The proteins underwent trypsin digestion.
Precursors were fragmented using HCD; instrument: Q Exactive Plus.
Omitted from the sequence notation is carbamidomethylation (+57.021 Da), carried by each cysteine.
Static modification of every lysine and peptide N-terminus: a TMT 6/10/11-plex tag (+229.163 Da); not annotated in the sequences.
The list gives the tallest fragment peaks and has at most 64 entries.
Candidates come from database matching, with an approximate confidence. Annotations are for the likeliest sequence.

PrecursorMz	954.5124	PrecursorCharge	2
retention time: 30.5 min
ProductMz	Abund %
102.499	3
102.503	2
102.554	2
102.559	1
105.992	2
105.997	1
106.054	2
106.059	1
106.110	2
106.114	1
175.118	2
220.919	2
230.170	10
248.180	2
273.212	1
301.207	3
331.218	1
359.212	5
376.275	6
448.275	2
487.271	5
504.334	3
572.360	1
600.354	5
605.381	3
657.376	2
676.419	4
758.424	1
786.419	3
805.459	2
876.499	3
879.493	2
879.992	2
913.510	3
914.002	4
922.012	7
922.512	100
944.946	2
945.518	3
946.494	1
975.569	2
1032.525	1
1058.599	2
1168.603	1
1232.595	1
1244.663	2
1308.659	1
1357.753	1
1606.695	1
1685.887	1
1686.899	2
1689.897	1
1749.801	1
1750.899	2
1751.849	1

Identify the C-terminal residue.
Residue: lysine (K).

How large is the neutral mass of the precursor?
With 1.00728 as the proton mass, (m/z − 1.00728) × 2 = 1907.010 Da.

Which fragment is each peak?
y1 376.275
y2 504.334
y3 605.381
y4 676.419
y5 805.459
y6 876.499
y7 975.569
y10 1308.659
b1 359.212
b2 487.271
b3 600.354
b4 657.376
b5 786.419
b7 1032.525
b9 1232.595
y8-CH4SO 1058.599
y10-CH4SO 1244.663
y11-CH4SO 1357.753
b9-CH4SO 1168.603
a1 331.218
a3 572.360
a5 758.424
precursor-CH4SO++ 922.512
tag ion 230.170

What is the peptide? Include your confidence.
EQLGEM[Oxidation]VAEATQK (secure)